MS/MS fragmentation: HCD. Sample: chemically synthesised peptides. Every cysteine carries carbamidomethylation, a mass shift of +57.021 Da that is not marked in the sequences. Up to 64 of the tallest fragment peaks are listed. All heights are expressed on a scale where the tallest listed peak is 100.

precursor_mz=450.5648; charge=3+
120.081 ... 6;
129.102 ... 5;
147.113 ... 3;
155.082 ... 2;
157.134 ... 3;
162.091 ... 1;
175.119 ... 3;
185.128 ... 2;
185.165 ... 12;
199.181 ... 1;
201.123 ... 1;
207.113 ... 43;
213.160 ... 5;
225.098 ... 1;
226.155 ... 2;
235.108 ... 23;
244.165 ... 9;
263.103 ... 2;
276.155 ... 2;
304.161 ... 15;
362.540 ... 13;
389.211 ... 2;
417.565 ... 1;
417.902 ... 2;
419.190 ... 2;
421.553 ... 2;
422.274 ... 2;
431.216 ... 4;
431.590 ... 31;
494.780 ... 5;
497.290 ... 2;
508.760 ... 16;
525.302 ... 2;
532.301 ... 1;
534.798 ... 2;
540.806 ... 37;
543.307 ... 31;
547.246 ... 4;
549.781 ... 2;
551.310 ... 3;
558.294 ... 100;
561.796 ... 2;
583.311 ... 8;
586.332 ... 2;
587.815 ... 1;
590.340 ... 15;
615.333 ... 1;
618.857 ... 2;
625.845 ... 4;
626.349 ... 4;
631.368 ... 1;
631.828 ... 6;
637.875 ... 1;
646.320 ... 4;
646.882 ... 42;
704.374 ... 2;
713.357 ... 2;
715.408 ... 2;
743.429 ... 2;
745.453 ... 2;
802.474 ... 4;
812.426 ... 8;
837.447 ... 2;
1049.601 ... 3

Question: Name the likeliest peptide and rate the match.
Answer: SFVDRVVQDER 0.99

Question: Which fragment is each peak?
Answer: 120.081 is imm F | 175.119 is y1 | 207.113 is a2 | 235.108 is b2 | 304.161 is y2 | 419.190 is y3 | 421.553 is y10^3 | 508.760 is y8^2 | 547.246 is y4 | 549.781 is y9-NH3^2 | 558.294 is y9^2 | 631.828 is y10^2 | 646.320 is y5 | 704.374 is b6